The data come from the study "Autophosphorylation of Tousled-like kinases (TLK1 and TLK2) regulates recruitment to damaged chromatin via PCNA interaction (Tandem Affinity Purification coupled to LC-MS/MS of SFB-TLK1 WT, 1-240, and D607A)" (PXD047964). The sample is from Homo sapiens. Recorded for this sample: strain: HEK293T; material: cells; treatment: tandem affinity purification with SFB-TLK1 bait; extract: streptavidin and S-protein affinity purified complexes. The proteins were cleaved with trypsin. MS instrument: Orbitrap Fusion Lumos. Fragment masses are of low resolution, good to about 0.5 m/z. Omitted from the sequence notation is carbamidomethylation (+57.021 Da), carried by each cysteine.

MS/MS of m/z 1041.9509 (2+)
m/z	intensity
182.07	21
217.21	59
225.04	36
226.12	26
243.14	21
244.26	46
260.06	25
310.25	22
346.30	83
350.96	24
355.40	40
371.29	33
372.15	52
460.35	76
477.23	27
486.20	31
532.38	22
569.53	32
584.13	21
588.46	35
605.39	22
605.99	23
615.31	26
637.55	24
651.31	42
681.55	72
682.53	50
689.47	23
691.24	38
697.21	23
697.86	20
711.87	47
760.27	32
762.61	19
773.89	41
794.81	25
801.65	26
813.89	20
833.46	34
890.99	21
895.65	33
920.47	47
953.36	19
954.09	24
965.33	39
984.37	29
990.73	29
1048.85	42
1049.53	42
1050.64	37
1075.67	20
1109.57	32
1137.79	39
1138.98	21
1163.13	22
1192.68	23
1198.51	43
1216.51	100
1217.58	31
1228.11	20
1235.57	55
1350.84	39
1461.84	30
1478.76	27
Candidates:
1. SEEMQQDSVECATQALEK 98%
Modifications: only the fixed ones | Elemental formula: C82H135N23O36S2 | Precursor mass error: -0.4 ppm | From protein: Dynein light chain 1, cytoplasmic (DYNLL1, P63167) | Location: 14-31 | Protein's organism: Homo sapiens | Observed mass: 2081.887 Da | Cleavage: one end was not made by the enzyme | Stretches of unproven order: S1-E2, S8-V9, A15-K18
Peak assignments: 346.30 (b3); 460.35 (y4); 217.21 (b2); 1235.57 (y11); 920.47 (y8); 1049.53 (y9); 1350.84 (y12); 588.46 (y5); 760.27 (y7); 1461.84 (y13-NH3); 477.23 (b4); 1478.76 (y13); 689.47 (y6); 605.39 (b5)